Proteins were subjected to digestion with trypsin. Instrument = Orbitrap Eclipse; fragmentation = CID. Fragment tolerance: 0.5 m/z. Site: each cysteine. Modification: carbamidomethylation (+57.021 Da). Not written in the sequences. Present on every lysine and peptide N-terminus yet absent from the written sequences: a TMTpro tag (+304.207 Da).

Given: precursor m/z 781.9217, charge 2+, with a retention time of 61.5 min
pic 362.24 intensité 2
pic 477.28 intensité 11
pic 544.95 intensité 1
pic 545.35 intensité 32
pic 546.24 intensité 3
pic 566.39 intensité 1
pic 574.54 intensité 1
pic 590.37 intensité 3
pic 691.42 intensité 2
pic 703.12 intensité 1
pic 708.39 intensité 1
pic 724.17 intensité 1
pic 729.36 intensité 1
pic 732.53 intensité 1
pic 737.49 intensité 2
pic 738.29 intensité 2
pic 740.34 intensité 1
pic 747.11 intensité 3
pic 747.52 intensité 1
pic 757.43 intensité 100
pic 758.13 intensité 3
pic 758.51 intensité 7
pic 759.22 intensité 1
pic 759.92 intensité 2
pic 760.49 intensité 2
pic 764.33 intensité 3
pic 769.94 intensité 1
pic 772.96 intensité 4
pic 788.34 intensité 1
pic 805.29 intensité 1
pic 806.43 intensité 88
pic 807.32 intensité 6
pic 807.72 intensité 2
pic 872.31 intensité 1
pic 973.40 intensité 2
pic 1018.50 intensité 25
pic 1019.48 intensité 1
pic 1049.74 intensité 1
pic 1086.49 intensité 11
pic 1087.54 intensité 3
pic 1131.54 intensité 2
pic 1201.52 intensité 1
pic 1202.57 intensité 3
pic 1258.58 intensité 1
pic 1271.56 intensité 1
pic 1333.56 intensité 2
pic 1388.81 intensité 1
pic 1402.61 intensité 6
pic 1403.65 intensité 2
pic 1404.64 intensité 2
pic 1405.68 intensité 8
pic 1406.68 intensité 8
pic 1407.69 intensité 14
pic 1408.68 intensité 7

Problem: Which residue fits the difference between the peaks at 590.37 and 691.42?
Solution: A residue mass of 101.05, that of threonine (T), matches the observed gap of 101.05.

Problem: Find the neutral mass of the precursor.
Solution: 1561.829 Da. Working: subtract the proton mass 1.00728 from the m/z, then multiply by 2.

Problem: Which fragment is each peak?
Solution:
545.35 y5+
757.43 y7+ +PD
973.40 y9+ +TD
1086.49 y10+ +L
477.28 b2+ +GD
590.37 b3+ +L
691.42 b4+ +T
806.43 b5+ +D
1018.50 b7+ +PD
1131.54 b8+ +L
1202.57 b9+ +A
772.96 parent-H2O++
546.24 y5+ isotope
807.32 b5+ isotope
1019.48 b7+ isotope
1087.54 y10+ isotope

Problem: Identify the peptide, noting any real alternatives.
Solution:
* GDLTDPDLASVR (firm, 99%)

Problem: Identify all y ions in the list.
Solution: y5, y7, y9 and y10.